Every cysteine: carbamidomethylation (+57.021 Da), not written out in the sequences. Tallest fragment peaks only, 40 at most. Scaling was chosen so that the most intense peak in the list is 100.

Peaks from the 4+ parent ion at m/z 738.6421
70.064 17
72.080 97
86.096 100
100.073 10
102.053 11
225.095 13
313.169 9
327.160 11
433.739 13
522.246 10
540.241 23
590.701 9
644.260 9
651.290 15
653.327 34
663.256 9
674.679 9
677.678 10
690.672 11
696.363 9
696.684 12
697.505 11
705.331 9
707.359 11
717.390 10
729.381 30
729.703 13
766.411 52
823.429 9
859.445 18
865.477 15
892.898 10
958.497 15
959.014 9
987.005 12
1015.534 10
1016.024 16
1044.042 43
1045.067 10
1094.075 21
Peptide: SHDSILIVGGGPSGVELAGEISVD(+14.02)FPEKK - very weak, 10%; SHDSILIVGGGPSGVELAGEISVDFPE(+14.02)KK - very weak, 10%; SHDSILIVGGGPSGVE(+14.02)LAGEISVDFPEKK - very weak, 5%; SHDSILIVGGGPSGVELAGE(+14.02)ISVDFPEKK - very weak, 5%
These differ only in where the modification sits.
Ions assigned (best match): {"immonium P": 70.06, "immonium V": 72.08, "immonium L/I": 86.10, "b2": 225.10, "b5": 540.24, "b6": 653.33, "y21^3": 696.36, "y22^3": 729.38, "b7": 766.41, "y7-NH3": 859.45, "b8": 865.48, "y18^2": 958.50, "y19^2": 987.01, "y20^2": 1015.53, "y21^2": 1044.04}

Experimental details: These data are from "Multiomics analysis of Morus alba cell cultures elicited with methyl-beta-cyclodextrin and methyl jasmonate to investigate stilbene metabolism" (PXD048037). The sample comes from Morus alba. Protease for the digest: trypsin. Spectra were acquired by CID fragmentation; the instrument was 6550 iFunnel Q-TOF LC/MS.